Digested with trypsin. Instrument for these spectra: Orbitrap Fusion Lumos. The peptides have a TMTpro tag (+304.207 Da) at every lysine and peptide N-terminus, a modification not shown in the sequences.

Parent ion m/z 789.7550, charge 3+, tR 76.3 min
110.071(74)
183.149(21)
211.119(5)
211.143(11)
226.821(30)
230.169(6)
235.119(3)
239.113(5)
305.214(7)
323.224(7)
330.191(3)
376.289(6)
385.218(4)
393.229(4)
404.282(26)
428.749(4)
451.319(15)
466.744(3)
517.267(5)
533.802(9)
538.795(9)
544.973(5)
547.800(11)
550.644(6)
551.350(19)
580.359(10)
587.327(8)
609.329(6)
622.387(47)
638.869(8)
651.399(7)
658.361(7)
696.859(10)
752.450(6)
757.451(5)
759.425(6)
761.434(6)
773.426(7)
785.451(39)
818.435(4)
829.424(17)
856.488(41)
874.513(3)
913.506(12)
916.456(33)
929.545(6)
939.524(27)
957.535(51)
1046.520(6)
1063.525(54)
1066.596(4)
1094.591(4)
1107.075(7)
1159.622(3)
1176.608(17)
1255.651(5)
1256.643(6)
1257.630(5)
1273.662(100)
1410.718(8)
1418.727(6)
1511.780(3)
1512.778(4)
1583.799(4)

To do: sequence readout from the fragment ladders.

Precursor m/z 789.7550 at 3+ works out to 2366.243 Da neutral mass.

y ladder, read from the C-terminal end, beginning with water plus a proton (19.018):
y 587.327: +568.309 = residues left unassigned
y 658.361: +71.034 = A
y 829.424: +171.063 = a gap that fits G + N (order open)
y 916.456: +87.032 = S
y 1063.525: +147.069 = F
y 1176.608: +113.083 = L/I
y 1273.662: +97.054 = P
y 1410.718: +137.056 = H
y 1511.780: +101.062 = T
Taking the last y ion from MH+ leaves 855.47 = residues left unassigned

b ladder, starting at 1.007 for a proton, read from the N-terminus:
b1 404.282: +403.275 = V with the terminal +304.21
b2 551.350: +147.068 = F
b3 622.387: +71.037 = A
b4 785.451: +163.064 = Y
b5 856.488: +71.037 = A
b6 957.535: +101.047 = T
b7 1094.591: +137.056 = H

Sequence with mass gaps: VFAYATHPLFS[171.063 Da]A[568.309 Da]. Leu and Ile weigh the same, so both are written L.

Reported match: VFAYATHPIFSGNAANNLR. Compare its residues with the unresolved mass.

- GN: calculated 171.064, observed 171.063
- ANNLR: calculated 568.308, observed 568.309
The whole peptide comes to 2366.246 Da, against 2366.243 measured.

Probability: 0.99
Annotation: 587.327 y5 | 658.361 y6 | 829.424 y8 | 916.456 y9 | 1063.525 y10 | 1176.608 y11 | 1273.662 y12 | 1410.718 y13 | 1511.780 y14 | 404.282 b1 | 551.350 b2 | 622.387 b3 | 785.451 b4 | 856.488 b5 | 957.535 b6 | 1094.591 b7 | 547.800 b7 2+ | 385.218 y3-NH3 | 1255.651 y12-H2O | 1256.643 y12-NH3 | 696.859 y13-H2O 2+ | 939.524 b6-H2O | 538.795 b7-H2O 2+ | 376.289 a1 | 757.451 a4 | 929.545 a6 | 1066.596 a7 | 183.149 internal-PI-CO | 211.119 internal-TH-CO | 211.143 internal-PI | 235.119 internal-HP | 239.113 internal-TH | 110.071 immonium H | 305.214 intact tag | 1512.778 y14 M+1